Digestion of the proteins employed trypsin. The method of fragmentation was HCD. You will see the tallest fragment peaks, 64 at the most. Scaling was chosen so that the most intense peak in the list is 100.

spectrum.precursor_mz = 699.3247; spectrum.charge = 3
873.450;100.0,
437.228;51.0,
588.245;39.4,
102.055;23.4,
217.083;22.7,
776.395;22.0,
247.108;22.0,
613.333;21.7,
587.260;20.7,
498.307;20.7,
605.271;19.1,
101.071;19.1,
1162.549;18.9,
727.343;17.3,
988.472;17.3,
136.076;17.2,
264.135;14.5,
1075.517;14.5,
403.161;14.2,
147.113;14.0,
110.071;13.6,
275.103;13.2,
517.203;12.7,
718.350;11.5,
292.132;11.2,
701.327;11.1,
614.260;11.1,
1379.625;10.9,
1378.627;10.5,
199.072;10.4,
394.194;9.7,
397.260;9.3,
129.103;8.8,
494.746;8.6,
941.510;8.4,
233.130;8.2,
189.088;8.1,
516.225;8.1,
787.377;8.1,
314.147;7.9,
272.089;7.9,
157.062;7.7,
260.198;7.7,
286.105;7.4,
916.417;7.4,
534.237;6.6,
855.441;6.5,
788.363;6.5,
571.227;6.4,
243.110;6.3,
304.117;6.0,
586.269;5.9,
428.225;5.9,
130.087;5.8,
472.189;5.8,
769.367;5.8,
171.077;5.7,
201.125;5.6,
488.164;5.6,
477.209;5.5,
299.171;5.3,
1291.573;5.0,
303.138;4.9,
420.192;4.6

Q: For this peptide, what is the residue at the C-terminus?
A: It is lysine (K).

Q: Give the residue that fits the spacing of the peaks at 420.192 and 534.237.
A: Taking the difference yields 114.045, in agreement with asparagine (N), residue mass 114.043.

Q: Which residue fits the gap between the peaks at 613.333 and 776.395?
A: Observed 163.062, residue mass 163.063, matched to tyrosine (Y).

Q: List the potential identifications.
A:
1. QYQNALSESSDPYDTHLK - 99%

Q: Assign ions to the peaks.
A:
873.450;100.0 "y7",
437.228;51.0 "y7²⁺",
588.245;39.4 "b5-NH3",
102.055;23.4 "E immonium",
217.083;22.7 "SE internal",
776.395;22.0 "y6",
247.108;22.0 "?",
613.333;21.7 "y5",
587.260;20.7 "b5-H2O",
498.307;20.7 "y4",
605.271;19.1 "b5",
101.071;19.1 "a1",
1162.549;18.9 "y10",
727.343;17.3 "PYDTHL internal",
988.472;17.3 "y8",
136.076;17.2 "Y immonium",
264.135;14.5 "a2",
1075.517;14.5 "y9",
403.161;14.2 "b3-NH3",
147.113;14.0 "y1",
110.071;13.6 "H immonium",
275.103;13.2 "b2-NH3",
517.203;12.7 "b4-NH3",
718.350;11.5 "b6",
292.132;11.2 "b2",
701.327;11.1 "b6-NH3",
614.260;11.1 "PYDTH internal",
1379.625;10.9 "y12 iso1",
1378.627;10.5 "y12",
199.072;10.4 "SE-H2O internal",
394.194;9.7 "?",
397.260;9.3 "y3",
129.103;8.8 "y1-H2O",
494.746;8.6 "y8²⁺",
941.510;8.4 "?",
233.130;8.2 "?",
189.088;8.1 "SE-CO internal",
516.225;8.1 "b4-H2O",
787.377;8.1 "b7-H2O",
314.147;7.9 "QNA internal",
272.089;7.9 "?",
157.062;7.7 "?",
260.198;7.7 "y2",
286.105;7.4 "SES-H2O internal",
916.417;7.4 "b8-H2O",
534.237;6.6 "b4",
855.441;6.5 "y7-H2O",
788.363;6.5 "b7-NH3",
571.227;6.4 "?",
243.110;6.3 "QN internal",
304.117;6.0 "SES internal",
586.269;5.9 "?",
428.225;5.9 "y7-H2O²⁺",
130.087;5.8 "y1-NH3",
472.189;5.8 "?",
769.367;5.8 "?",
171.077;5.7 "?",
201.125;5.6 "LS internal",
488.164;5.6 "?",
477.209;5.5 "YQNA internal",
299.171;5.3 "NAL internal",
1291.573;5.0 "y11",
303.138;4.9 "?",
420.192;4.6 "b3"

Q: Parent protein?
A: Small ribosomal subunit protein mS27 (MRP13, P12686), residues 303 to 320.